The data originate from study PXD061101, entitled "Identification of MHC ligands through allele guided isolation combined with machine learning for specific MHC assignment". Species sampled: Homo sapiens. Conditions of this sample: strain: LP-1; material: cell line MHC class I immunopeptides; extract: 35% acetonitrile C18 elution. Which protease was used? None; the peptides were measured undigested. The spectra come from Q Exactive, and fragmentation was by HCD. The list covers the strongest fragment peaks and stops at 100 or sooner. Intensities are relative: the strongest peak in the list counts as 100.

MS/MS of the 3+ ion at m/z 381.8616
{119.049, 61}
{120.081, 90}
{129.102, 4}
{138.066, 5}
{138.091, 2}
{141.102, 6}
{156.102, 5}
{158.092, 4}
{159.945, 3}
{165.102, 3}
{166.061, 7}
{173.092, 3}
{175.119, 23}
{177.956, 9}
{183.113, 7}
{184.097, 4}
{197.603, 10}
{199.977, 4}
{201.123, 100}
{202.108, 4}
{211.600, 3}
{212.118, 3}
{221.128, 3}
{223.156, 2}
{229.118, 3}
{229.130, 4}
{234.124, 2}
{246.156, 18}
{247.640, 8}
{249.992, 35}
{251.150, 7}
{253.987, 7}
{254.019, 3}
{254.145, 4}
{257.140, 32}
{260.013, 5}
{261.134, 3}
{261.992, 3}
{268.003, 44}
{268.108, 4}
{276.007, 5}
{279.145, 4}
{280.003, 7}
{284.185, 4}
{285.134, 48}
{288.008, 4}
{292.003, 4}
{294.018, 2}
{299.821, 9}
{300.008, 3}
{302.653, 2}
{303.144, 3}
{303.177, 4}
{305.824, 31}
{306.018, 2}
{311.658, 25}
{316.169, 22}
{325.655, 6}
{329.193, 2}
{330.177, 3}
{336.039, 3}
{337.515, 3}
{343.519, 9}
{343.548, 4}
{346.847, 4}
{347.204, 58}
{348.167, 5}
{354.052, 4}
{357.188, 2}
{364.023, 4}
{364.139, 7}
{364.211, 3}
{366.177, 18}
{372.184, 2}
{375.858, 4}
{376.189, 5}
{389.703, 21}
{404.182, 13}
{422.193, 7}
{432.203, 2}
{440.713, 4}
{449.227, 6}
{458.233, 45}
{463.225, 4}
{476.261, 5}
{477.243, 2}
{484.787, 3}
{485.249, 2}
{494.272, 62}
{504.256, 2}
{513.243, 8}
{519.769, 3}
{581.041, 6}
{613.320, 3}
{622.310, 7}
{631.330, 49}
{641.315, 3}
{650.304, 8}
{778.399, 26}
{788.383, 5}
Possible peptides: {"DLHFHFTAR": "high, 99%"}
Theoretical neutral mass: 1142.5621 Da
Share of listed intensity explained: 65%
Bond coverage: 8 of 8
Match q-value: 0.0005
Protein match: Contactin-associated protein 1 (CNTNAP1, P78357)
Protein positions: 136-144
Measured neutral mass: 1142.563 Da
Order not fixed by the main ion series: none
Fragment matches: 120.081 = immonium F, 158.092 = y1-NH3, 165.102 = y3-H2O^2, 173.092 = int. TA, 175.119 = y1, 201.123 = a2, 223.156 = int. LH-CO, 229.118 = b2, 229.130 = y2-NH3, 246.156 = y2, 247.640 = y4^2, 251.150 = int. LH, 257.140 = int. HF-CO, 285.134 = int. HF, 305.824 = y7^3, 316.169 = y5^2, 325.655 = b5^2, 329.193 = y3-H2O, 330.177 = y3-NH3, 343.519 = y8^3, 347.204 = y3, 348.167 = b3-H2O, 366.177 = b3, 375.858 = precursor-H2O^3, 376.189 = precursor-NH3^3, 389.703 = y6^2, 422.193 = int. HFH, 432.203 = int. FHF, 440.713 = b7-H2O^2, 449.227 = y7-H2O^2, 458.233 = y7^2, 476.261 = y4-H2O, 477.243 = y4-NH3, 485.249 = a4, 494.272 = y4, 513.243 = b4, 613.320 = y5-H2O, 622.310 = a5, 631.330 = y5, 650.304 = b5, 778.399 = y6